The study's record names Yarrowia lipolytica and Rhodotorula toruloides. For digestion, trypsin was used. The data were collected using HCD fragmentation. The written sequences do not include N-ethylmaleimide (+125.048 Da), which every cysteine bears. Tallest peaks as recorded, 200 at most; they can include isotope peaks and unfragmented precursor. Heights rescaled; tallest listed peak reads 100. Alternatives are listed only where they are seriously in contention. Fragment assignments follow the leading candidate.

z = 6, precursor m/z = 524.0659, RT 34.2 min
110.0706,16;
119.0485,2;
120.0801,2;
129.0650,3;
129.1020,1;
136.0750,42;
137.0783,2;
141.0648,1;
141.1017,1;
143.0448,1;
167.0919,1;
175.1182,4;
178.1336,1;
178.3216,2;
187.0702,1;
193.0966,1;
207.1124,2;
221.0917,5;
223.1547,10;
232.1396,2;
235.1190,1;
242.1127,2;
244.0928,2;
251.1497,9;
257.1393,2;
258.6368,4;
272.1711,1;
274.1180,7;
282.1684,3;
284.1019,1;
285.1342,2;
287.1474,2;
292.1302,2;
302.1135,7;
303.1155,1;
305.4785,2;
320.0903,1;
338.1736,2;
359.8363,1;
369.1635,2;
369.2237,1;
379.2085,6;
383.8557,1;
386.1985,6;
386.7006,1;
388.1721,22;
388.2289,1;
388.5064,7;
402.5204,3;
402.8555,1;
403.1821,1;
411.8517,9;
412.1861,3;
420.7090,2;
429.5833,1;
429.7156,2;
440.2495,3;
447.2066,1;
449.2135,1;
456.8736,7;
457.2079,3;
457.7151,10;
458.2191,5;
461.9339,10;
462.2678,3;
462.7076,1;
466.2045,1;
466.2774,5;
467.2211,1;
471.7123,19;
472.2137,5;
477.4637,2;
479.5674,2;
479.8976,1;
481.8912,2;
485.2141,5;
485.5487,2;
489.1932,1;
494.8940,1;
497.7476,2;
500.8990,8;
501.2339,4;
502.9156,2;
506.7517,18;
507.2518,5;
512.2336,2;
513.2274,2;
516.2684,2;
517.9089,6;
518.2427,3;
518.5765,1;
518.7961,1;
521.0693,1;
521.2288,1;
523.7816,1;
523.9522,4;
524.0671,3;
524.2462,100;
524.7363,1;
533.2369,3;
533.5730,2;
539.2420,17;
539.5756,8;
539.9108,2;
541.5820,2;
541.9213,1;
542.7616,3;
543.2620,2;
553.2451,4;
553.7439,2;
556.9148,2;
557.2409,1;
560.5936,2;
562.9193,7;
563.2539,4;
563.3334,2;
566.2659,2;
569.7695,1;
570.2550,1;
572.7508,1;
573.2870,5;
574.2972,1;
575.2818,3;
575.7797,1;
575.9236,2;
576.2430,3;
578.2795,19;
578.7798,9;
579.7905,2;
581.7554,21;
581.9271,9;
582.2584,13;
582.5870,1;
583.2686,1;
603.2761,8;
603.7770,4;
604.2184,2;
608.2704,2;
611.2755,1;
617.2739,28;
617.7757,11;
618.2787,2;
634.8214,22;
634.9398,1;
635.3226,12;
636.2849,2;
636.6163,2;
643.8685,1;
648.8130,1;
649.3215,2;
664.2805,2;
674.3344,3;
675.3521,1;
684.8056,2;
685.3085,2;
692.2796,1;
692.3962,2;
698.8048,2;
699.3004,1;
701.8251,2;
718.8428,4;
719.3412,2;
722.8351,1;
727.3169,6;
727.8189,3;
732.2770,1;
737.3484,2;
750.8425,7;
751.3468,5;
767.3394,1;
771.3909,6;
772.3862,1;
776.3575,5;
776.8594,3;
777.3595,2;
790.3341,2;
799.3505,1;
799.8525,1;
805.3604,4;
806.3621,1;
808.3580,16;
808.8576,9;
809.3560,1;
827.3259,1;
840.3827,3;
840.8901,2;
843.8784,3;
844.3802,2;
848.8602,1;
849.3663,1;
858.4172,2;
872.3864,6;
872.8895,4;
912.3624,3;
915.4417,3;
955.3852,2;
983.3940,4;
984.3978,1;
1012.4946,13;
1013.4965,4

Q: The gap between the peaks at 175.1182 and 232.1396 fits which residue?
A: Measured gap 57.0214 versus residue mass 57.0215: a match to glycine (G).

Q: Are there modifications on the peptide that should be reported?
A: Yes, the peptide bears oxidation on M18.

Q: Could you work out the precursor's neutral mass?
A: 3138.352 Da; that is (m/z − 1.00728) times 6.

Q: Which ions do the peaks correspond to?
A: 175.1182 y1 +R, 232.1396 y2 +G, 379.2085 y3 +F, 516.2684 y4 +H, 258.6368 y4(2+), 573.2870 y5 +G, 287.1474 y5(2+), 674.3344 y6 +T, 771.3909 y7 +P, 386.1985 y7(2+), 858.4172 y8 +S, 429.7156 y8(2+), 915.4417 y9 +G, 1012.4946 y10 +P, 506.7517 y10(2+), 338.1736 y10(3+), 575.2818 y11(2+) +H, 383.8557 y11(3+), 648.8130 y12(2+) +F, 481.8912 y13(3+) +M[Oxidation], 750.8425 y14(2+) +G, 500.8990 y14(3+), 808.3580 y15(2+) +D, 539.2420 y15(3+), 843.8784 y16(2+) +A, 562.9193 y16(3+), 872.3864 y17(2+) +G, 581.9271 y17(3+), 636.2849 y18(3+) +Y, 251.1497 b2 +HI, 467.2211 b4 +SE, 611.2755 b6 +SG, 805.3604 b8 +HG, 403.1821 b8(2+), 471.7123 b9(2+) +H, 553.2451 b10(2+) +Y, 369.1635 b10(3+), 581.7554 b11(2+) +G, 388.1721 b11(3+), 617.2739 b12(2+) +A, 411.8517 b12(3+), 698.8048 b13(2+) +Y, 466.2045 b13(3+), 727.3169 b14(2+) +G, 485.2141 b14(3+), 848.8602 b17(2+) +ADG, 664.2805 b19(3+) +M[Oxidation]F, 790.3341 b23(3+), 420.7090 y8-H2O(2+), 497.7476 y10-H2O(2+), 718.8428 y14-CH4SO(2+), 776.3575 y15-CH4SO(2+), 799.3505 y15-H2O(2+), 840.3827 y17-CH4SO(2+), 449.2135 b4-H2O, 462.7076 b9-H2O(2+), 572.7508 b11-H2O(2+), 608.2704 b12-H2O(2+), 223.1547 a2, 777.3595 a8, 521.0693 prec-H2O(6+), 521.2288 prec-NH3(6+), 524.0671 prec(6+), 129.0650 internal-GA, 187.0702 internal-AD, 193.0966 internal-YG-CO, 221.0917 internal-YG, 235.1190 internal-HP, 242.1127 internal-PGS, 244.0928 internal-GAD, 257.1393 internal-FH-CO, 285.1342 internal-FH, 292.1302 internal-YGA, 320.0903 internal-DGM[Oxidation], 489.1932 internal-GM[Oxidation]FH, 110.0706 immonium H, 120.0801 immonium F, 136.0750 immonium Y, 137.0783 immonium Y M+1, 386.7006 y7(2+) M+1, 388.5064 b11(3+) M+1, 412.1861 b12(3+) M+1, 472.2137 b9(2+) M+1, 485.5487 b14(3+) M+1, 501.2339 y14(3+) M+1, 507.2518 y10(2+) M+1, 539.5756 y15(3+) M+1, 539.9108 y15(3+) M+2, 553.7439 b10(2+) M+1, 563.2539 y16(3+) M+1, 575.7797 y11(2+) M+1, 582.2584 y17(3+) M+1, 617.7757 b12(2+) M+1, 618.2787 b12(2+) M+2, 636.6163 y18(3+) M+1, 699.3004 b13(2+) M+1, 719.3412 y14-CH4SO(2+) M+1, 727.8189 b14(2+) M+1, 751.3468 y14(2+) M+1, 776.8594 y15-CH4SO(2+) M+1, 799.8525 y15-H2O(2+) M+1, 806.3621 b8 M+1, 808.8576 y15(2+) M+1, 809.3560 y15(2+) M+2, 840.8901 y17-CH4SO(2+) M+1, 844.3802 y16(2+) M+1, 849.3663 b17(2+) M+1, 872.8895 y17(2+) M+1, 1013.4965 y10 M+1

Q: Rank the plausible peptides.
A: HISESGHGHYGAYGADGM[Oxidation]FHPGSPTGHFGR [very high]

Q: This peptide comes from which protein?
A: BY PROTMAP: gi|647396724|emb|CDR39189.1| RHTO0S04e02630g1_1 [Rhodosporidium toruloides] (FGENESH: predicted gene_9.251, A0A0K3CH50, Rhodotorula toruloides), residues 133 to 162.

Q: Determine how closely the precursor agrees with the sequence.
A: Against the calculated m/z of 524.0663, the error is -0.7 ppm.

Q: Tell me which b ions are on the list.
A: b2, b4, b6, b8, b9, b10, b11, b12, b13, b14, b17, b19 and b23.

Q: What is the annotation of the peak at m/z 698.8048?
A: The peak at m/z 698.8048 comes from b13(2+), that is, the first 13 residues (HISESGHGHYGAY), charge 2+.